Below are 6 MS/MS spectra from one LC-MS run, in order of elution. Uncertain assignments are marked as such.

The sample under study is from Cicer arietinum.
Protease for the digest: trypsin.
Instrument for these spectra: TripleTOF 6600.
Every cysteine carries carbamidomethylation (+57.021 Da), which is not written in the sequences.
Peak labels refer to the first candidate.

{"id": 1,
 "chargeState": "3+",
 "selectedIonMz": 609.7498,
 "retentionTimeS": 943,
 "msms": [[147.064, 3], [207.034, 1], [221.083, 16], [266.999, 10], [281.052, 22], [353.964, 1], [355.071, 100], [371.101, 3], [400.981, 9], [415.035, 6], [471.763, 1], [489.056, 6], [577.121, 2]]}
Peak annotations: no ion series assigned
Peptide: no confident match

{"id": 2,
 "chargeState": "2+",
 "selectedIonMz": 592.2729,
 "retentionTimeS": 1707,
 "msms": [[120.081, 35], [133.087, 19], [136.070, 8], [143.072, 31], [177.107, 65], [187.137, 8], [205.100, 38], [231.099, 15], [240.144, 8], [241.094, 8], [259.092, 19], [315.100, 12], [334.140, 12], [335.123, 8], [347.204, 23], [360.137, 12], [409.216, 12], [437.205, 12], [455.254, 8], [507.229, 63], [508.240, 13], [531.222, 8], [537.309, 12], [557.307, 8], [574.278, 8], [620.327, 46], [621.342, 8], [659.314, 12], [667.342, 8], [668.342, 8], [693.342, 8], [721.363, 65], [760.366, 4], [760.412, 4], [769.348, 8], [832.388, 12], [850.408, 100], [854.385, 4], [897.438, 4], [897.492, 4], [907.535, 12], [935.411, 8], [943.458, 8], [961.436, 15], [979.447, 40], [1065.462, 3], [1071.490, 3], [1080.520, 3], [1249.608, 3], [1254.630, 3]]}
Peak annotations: no ion series assigned
Peptide: no reliable match

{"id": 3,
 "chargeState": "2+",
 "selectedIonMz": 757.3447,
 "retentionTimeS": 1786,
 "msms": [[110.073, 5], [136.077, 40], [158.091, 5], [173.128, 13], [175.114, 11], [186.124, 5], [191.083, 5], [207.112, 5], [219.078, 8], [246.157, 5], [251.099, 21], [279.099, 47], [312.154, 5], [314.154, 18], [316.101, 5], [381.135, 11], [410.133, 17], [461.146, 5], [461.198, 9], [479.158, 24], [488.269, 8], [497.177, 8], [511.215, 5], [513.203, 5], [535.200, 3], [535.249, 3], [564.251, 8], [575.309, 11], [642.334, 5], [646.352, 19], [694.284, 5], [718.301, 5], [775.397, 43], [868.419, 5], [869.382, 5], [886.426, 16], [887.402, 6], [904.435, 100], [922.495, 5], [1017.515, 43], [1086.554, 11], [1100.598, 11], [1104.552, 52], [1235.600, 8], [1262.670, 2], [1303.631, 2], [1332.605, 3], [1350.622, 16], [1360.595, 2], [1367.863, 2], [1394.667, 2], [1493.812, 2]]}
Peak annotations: 904.435 y8; 1104.552 y10; 279.099 b2; 775.397 y7; 1017.515 y9; 136.077 imm(Y); 479.158 b4-H2O; 251.099 a2; 646.352 y6; 410.133 b3; 1350.622 y12; 886.426 y8-H2O; 575.309 y5; 1086.554 y10-H2O; 1235.600 y11; 219.078 internal MS; 497.177 b4; 887.402 y8-NH3; 158.091 y1-NH3; 191.083 internal MS-CO; 246.157 y2; 1332.605 y12-H2O
Peptide: YDMSIEEASELAR, probability 99%
Theoretical neutral mass: 1512.6766 Da | Species: Cicer arietinum

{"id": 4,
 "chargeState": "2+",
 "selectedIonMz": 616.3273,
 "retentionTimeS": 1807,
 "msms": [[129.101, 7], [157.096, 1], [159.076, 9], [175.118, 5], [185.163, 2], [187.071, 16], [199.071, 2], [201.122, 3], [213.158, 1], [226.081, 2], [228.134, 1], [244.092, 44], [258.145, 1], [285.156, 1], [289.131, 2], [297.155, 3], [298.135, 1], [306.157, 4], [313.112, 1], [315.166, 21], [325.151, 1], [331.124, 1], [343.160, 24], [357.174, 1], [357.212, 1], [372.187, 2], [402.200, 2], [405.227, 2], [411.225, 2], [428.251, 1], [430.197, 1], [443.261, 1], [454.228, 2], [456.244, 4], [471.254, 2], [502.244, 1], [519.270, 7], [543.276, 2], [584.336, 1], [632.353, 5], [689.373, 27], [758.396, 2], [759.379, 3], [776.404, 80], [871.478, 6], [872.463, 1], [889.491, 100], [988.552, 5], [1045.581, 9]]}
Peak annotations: 889.491 y8; 776.404 y7; 244.092 b3; 689.373 y6; 343.160 b4; 315.166 a4; 187.071 b2; 159.076 a2; 1045.581 y10; 129.101 internal GV-CO; 519.270 y4; 871.478 y8-H2O; 988.552 y9; 175.118 y1; 632.353 y5; 456.244 b5; 306.157 y2; 201.122 internal IS; 759.379 y7-NH3; 405.227 y3; 289.131 y2-NH3; 758.396 y7-H2O; 185.163 internal VI-CO; 543.276 b6; 372.187 internal SGLN; 226.081 b3-H2O; 228.134 internal LN; 325.151 b4-H2O; 502.244 y4-NH3; 872.463 y8-NH3; 357.212 internal GVIS; 258.145 internal ISG; 428.251 a5; 157.096 internal GV; 213.158 internal VI; 285.156 internal GLN
Peptide: DAGVISGLNVMR, probability 99%
Theoretical neutral mass: 1230.6391 Da | Species: Cicer arietinum

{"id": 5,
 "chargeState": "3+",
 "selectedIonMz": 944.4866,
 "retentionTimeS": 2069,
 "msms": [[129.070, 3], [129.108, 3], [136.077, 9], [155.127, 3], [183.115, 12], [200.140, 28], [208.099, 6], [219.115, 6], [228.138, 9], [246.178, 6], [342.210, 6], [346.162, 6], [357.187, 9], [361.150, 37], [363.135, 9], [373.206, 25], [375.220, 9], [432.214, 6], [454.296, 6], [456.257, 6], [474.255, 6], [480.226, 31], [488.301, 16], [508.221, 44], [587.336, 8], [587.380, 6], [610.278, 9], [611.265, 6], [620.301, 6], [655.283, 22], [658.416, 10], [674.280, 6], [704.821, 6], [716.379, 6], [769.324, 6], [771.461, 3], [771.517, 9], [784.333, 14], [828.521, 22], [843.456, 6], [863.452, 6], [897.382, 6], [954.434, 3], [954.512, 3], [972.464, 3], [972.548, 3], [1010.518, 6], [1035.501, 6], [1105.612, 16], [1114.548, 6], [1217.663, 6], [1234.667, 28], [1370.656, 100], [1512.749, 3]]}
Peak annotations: no ion series assigned
Peptide: none found

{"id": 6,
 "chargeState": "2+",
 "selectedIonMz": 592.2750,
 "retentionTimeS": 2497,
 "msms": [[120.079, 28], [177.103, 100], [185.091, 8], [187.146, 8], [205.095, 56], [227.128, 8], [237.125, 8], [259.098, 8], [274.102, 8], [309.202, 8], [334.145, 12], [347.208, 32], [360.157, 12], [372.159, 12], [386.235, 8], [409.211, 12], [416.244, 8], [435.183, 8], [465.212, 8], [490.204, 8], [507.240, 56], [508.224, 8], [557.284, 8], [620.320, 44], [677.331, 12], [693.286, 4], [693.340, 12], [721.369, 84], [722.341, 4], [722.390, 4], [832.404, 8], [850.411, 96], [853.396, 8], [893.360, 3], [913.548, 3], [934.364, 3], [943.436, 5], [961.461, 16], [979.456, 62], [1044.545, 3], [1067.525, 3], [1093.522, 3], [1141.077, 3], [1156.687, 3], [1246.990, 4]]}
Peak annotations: no ion series assigned
Peptide: unassigned